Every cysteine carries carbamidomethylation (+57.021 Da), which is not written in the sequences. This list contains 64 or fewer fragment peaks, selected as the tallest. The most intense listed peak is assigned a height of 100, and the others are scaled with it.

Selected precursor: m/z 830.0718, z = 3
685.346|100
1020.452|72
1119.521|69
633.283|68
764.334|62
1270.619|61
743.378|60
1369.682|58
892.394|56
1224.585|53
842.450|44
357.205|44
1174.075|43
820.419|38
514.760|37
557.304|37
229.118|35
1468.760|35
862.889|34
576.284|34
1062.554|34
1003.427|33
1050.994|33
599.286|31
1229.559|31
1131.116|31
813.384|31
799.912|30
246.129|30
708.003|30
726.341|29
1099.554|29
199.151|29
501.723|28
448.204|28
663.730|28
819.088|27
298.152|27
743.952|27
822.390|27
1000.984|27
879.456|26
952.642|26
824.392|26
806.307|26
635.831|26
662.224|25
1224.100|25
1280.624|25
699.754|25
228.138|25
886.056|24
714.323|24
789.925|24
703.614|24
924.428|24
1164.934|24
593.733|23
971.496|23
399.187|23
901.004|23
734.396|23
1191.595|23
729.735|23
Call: SRVDVWVEGAGNVVQQMGQDASR
Match probability: 0.99
Other possibilities: none found
Molecular formula: C103H166N34O36S | Precursor error: +0.4 ppm | Bond coverage: 11 of 22 | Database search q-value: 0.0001 | Residues whose order the peaks leave open: S1-V5, G11-N12, M17-R23
Peak assignments: b13²⁺ 685.35 | y9 1020.45 | y10 1119.52 | y7 764.33 | b12 1270.62 | b6 743.38 | b13 1369.68 | y8 892.39 | b7 842.45 | b9²⁺ 514.76 | b5 557.30 | internal-VE 229.12 | b14 1468.76 | y9-NH3 1003.43 | b10 1099.55 | y9-H2O²⁺ 501.72 | precursor-NH3³⁺ 824.39 | b8 971.50

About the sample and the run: This sample is of Toxoplasma gondii ME49 origin. Conditions of this sample: extract: streptavidin enrichment of biotinylated proteins, in-gel tryptic digest. Proteins were subjected to digestion with trypsin.